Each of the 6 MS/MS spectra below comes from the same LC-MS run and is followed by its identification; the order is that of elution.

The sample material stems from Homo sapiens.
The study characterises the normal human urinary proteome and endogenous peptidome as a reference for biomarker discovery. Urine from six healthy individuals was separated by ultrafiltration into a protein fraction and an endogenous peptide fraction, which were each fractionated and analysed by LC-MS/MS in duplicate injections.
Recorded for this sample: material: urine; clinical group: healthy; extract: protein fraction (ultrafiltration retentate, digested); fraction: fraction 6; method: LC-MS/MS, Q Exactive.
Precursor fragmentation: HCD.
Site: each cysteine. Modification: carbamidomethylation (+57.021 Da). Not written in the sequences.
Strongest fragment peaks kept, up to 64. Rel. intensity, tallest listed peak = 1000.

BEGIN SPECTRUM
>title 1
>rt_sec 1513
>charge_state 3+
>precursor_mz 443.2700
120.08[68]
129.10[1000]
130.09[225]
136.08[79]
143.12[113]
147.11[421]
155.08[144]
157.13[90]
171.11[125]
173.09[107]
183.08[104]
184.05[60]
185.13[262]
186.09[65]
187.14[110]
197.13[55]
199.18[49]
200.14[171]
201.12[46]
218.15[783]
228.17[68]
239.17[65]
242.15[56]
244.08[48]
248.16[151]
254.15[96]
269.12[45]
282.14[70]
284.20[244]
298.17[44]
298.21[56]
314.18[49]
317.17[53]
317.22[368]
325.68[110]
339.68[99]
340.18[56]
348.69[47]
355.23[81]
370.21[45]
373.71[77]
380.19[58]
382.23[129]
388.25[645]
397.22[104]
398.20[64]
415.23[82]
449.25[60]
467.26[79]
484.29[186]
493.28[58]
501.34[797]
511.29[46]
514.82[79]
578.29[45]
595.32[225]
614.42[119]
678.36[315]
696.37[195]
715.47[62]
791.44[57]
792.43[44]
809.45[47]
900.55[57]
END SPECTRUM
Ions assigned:
  147.11 y1
  218.15 y2
  317.22 y3
  388.25 y4
  501.34 y5
  614.42 y6
  715.47 y7
  900.55 y9
  514.82 y10++
  129.10 y1-H2O
  130.09 y1-NH3
  200.14 y2-H2O
  201.12 y2-NH3
  183.08 b2-H2O
  282.14 b3-H2O
  467.26 b5-H2O
  595.32 b6-H2O
  696.37 b7-H2O
  348.69 b7-H2O++
  809.45 b8-H2O
  173.09 a2
  143.12 int. AV-CO
  157.13 int. LA-CO
  171.11 int. AV
  185.13 int. LA
  186.09 int. GQ
  228.17 int. VK
  242.15 int. AVA
  284.20 int. LAV
  298.21 int. LLA
  314.18 int. KGQ
  355.23 int. LAVA
  415.23 int. KGQT
Suggested sequence: EAVKGQTLLAVAK (prob. 99%)

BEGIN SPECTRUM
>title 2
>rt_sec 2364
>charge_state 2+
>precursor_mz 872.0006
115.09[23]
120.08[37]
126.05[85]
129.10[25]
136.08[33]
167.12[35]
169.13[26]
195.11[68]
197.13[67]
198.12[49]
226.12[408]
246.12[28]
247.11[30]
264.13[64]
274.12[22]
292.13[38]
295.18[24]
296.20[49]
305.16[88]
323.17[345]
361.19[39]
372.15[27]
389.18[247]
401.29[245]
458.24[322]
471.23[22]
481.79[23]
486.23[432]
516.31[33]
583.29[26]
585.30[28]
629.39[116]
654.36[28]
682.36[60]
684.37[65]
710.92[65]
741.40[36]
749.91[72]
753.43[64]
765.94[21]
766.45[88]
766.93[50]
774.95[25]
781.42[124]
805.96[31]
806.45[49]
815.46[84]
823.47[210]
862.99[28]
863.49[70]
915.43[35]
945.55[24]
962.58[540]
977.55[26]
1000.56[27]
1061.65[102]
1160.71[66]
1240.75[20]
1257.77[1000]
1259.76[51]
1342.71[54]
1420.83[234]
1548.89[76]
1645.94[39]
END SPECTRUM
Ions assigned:
  401.29 y3
  516.31 y4
  962.58 y8
  481.79 y8++
  1061.65 y9
  1160.71 y10
  1257.77 y11
  1420.83 y12
  710.92 y12++
  1548.89 y13
  774.95 y13++
  1645.94 y14
  823.47 y14++
  195.11 b2
  323.17 b3
  486.23 b4
  583.29 b5
  682.36 b6
  781.42 b7
  977.55 b9
  1342.71 b12
  749.91 b13++
  806.45 b14++
  945.55 y8-NH3
  765.94 y13-H2O++
  305.16 b3-H2O
  741.40 b13-NH3++
  167.12 a2
  295.18 a3
  458.24 a4
  654.36 a6
  753.43 a7
  862.99 prec-H2O++
  863.49 prec-NH3++
  169.13 int. PV-CO
  197.13 int. PV
  198.12 int. PQ-CO
  226.12 int. PQ
  264.13 int. QY-CO
  292.13 int. QY
  296.20 int. PVV
  389.18 int. PQY
  585.30 int. PQYPV
  684.37 int. PQYPVV
  136.08 Y immonium
Suggested sequence: PPQYPVVPVHLDRII (prob. 99%)

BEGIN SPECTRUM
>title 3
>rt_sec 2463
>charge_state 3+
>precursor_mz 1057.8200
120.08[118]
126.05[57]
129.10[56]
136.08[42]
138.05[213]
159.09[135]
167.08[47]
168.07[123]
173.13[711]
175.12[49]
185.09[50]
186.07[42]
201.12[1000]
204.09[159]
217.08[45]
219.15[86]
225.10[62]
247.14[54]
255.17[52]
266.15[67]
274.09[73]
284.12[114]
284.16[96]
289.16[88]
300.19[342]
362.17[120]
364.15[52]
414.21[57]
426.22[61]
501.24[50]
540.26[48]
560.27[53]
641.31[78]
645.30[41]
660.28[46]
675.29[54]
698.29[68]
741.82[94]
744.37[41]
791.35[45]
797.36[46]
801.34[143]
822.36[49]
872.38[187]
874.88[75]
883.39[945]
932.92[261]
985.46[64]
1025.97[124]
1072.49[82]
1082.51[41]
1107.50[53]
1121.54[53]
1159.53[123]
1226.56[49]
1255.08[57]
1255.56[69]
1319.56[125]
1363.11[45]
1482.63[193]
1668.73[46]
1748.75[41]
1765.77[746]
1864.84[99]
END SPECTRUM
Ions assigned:
  175.12 y1
  289.16 y2
  426.22 y3
  540.26 y4
  641.31 y5
  801.34 y6
  872.38 y7
  985.46 y8
  1072.49 y9
  1159.53 y10
  1319.56 y11
  660.28 y11++
  1482.63 y12
  741.82 y12++
  791.35 y13++
  1668.73 y14
  1765.77 y15
  883.39 y15++
  1864.84 y16
  932.92 y16++
  1025.97 y17++
  1082.51 y18++
  1226.56 y21++
  1255.08 y22++
  1363.11 y24++
  201.12 b2
  300.19 b3
  1121.54 b11
  1748.75 y15-NH3
  874.88 y15-NH3++
  173.13 a2
  167.08 int. PS-H2O
  185.09 int. PS
  217.08 int. DT
  219.15 int. VF-CO
  247.14 int. VF
  266.15 int. VPS-H2O
  284.16 int. VPS
  362.17 int. VFD
  364.15 int. FDT
  120.08 F immonium
  136.08 Y immonium
  159.09 W immonium
Suggested sequence: TVVFDTGSSNLWVPSVYCSSLACTNHNR (prob. 90%)

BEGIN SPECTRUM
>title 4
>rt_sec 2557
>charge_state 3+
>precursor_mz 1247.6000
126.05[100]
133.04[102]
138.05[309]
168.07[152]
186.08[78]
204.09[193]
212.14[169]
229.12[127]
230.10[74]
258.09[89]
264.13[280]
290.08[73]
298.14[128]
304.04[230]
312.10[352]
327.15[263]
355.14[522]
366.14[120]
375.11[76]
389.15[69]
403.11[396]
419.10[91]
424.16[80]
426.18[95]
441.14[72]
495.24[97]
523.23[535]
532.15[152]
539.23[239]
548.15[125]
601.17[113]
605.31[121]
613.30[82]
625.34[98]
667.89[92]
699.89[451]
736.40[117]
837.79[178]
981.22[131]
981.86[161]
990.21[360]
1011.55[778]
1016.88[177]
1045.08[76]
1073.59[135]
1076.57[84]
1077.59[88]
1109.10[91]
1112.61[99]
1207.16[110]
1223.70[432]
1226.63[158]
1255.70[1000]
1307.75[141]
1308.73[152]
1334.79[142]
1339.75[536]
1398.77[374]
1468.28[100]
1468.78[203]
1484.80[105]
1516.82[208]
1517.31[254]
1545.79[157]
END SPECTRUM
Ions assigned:
  736.40 y6
  1076.57 y9
  1398.77 y12
  699.89 y12++
  1045.08 y18++
  1073.59 y19++
  1109.10 y20++
  1207.16 y22++
  1255.70 y23++
  1339.75 y25++
  1468.28 y27++
  1516.82 y28++
  1334.79 y12-CH4SO
  667.89 y12-CH4SO++
  1223.70 y23-CH4SO++
  1307.75 y25-CH4SO++
  133.04 a1
  355.14 int. CPP
  389.15 int. CVE
  426.18 int. PCPA
  523.23 int. PPCPA
  1468.78 y27++ M+1
Suggested sequence: CCVECPPCPAPPVAGPSVFLFPPKPKDTLM(ox)ISR (prob. 90%)

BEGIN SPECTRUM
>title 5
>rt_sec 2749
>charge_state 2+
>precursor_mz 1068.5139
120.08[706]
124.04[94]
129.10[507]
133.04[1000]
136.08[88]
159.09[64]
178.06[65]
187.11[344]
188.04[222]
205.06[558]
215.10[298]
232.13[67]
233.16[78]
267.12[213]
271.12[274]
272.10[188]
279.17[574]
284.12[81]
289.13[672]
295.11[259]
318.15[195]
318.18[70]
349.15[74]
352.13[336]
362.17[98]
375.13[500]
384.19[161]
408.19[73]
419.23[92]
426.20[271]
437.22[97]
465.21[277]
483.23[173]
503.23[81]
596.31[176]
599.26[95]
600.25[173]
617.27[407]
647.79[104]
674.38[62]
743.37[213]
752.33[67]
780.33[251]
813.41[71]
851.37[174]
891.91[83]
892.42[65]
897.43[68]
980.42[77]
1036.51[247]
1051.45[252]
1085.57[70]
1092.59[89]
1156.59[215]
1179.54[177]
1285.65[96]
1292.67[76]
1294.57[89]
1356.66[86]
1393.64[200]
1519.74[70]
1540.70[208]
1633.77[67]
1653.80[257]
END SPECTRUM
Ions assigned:
  279.17 y2
  426.20 y3
  483.23 y4
  596.31 y5
  743.37 y6
  1085.57 y9
  1156.59 y10
  1285.65 y11
  1519.74 y13
  215.10 b2
  375.13 b3
  503.23 b4
  617.27 b5
  780.33 b6
  851.37 b7
  980.42 b8
  1051.45 b9
  1179.54 b10
  1294.57 b11
  647.79 b11++
  1393.64 b12
  1540.70 b13
  1653.80 b14
  408.19 y3-H2O
  419.23 y4-CH4SO
  465.21 y4-H2O
  599.26 b5-H2O
  600.25 b5-NH3
  187.11 a2
  752.33 a6
  1036.51 prec-CH4SO++
  205.06 int. GM(ox)
  267.12 int. M(ox)F-CO
  289.13 int. CK
  295.11 int. M(ox)F
  318.15 int. LGM(ox)
  318.18 int. FLG
  349.15 int. NYA
  352.13 int. GM(ox)F
  362.17 int. DVF
  120.08 F immonium
  133.04 C(cam) immonium
  136.08 Y immonium
Suggested sequence: DVCKNYAEAKDVFLGM(ox)FL (prob. 99%)

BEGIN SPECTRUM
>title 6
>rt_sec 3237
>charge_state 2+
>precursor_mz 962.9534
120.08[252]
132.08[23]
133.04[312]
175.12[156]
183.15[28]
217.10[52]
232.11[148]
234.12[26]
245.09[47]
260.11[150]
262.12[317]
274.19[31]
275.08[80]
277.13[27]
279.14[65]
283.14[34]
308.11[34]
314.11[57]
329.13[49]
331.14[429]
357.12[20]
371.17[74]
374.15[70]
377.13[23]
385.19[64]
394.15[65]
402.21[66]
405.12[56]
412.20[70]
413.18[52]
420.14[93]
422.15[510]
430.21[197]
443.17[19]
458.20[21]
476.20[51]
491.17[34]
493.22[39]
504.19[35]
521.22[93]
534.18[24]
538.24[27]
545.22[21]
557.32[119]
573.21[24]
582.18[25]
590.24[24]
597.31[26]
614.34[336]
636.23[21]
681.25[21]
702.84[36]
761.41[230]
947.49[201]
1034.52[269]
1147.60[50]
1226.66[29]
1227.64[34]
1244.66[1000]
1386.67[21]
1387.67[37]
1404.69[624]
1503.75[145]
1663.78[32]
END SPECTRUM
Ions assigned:
  175.12 y1
  274.19 y2
  557.32 y4
  614.34 y5
  761.41 y6
  947.49 y7
  1034.52 y8
  1147.60 y9
  1244.66 y10
  1404.69 y11
  702.84 y11++
  1503.75 y12
  1663.78 y13
  262.12 b2
  422.15 b3
  521.22 b4
  681.25 b5
  597.31 y5-NH3
  1227.64 y10-NH3
  1386.67 y11-H2O
  245.09 b2-NH3
  405.12 b3-NH3
  504.19 b4-NH3
  234.12 a2
  394.15 a3
  493.22 a4
  232.11 int. CV-CO
  260.11 int. CV
  275.08 int. NC
  371.17 int. CPL
  374.15 int. NCV
  420.14 int. CVC
  458.20 int. CPLS
  534.18 int. NCVC
  120.08 F immonium
  133.04 C(cam) immonium
Suggested sequence: FNCVCPLSWFGPWVR (prob. 99%)